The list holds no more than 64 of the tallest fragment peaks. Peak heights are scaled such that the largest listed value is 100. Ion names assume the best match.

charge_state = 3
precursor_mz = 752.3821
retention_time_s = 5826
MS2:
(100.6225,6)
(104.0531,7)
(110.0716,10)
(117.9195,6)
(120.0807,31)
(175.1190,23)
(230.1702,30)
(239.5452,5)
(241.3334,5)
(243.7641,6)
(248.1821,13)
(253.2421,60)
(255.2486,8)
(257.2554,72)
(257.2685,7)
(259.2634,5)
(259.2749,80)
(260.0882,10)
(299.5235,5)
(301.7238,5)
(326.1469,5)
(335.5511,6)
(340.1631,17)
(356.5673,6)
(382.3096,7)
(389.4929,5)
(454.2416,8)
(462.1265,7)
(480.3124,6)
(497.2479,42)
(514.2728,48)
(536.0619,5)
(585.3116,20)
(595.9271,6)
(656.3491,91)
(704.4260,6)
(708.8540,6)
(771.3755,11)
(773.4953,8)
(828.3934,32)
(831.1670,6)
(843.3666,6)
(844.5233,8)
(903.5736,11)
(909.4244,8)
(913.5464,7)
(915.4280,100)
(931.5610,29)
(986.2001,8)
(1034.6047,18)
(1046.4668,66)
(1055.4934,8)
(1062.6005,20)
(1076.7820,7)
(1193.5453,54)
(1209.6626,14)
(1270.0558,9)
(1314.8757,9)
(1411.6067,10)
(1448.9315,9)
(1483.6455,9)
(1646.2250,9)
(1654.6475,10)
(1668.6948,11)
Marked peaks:
175.1190,y1 +R
514.2728,y5
585.3116,y6 +A
656.3491,y7 +A
771.3755,y8 +D
828.3934,y9 +G
915.4280,y10 +S
1046.4668,y11 +M
1193.5453,y12 +F
1411.6067,y14 +SM
1668.6948,y17 +GEA
773.4953,b3 +[+229.1629]-K[+229.1629]GE
844.5233,b4 +A
931.5610,b5 +S
1062.6005,b6 +M
1209.6626,b7 +F
497.2479,y5-NH3
913.5464,b5-H2O
1034.6047,a6
260.0882,int(SGD)
340.1631,int(PGGQ)
104.0531,imm(M)
120.0807,imm(F)
230.1702,intact tag
Interpretation: [+229.1629]-K[+229.1629]GEASMFMSGDAAPGGQR
Confidence: 99%
Could also be: none in contention
Matched intensity: 60%; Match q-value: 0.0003; Neutral mass: 2254.124 Da; Order taken from the database: G2-E3, P14-Q17

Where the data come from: The origin of the sample is Mytilus galloprovincialis. Proteolysis: trypsin. Acquired on LTQ Orbitrap Elite.